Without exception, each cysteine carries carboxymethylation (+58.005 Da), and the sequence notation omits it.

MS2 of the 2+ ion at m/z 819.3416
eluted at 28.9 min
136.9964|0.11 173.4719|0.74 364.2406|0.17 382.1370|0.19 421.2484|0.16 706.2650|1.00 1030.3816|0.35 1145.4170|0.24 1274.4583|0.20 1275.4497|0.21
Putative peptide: IIHEDGYSEEECR
How sure: probable
Formula: C67H100N18O28S | Precursor mass error: +0.7 ppm | Intensity explained: 64% | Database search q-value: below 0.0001 | Protein match: Guanine nucleotide-binding protein G(i) subunit alpha-2 (Gnai2, P08752) | Protein positions: 55-67 | Order not fixed by the main ion series: G6-R13
Ion assignments:
1030.3816	y(8)
1145.4170	y(9)
1274.4583	y(10)
706.2650	y(11)++
364.2406	b(3)
382.1370	int(HED)

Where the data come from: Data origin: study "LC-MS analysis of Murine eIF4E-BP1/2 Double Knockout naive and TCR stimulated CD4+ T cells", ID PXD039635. Sample source (organism): Mus musculus. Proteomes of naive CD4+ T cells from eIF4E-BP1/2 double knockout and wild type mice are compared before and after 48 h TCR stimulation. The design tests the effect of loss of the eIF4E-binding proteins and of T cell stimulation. Recorded for this sample: material: CD4+ T cells. Peptides were produced with trypsin as the protease. The instrument used was Orbitrap Fusion.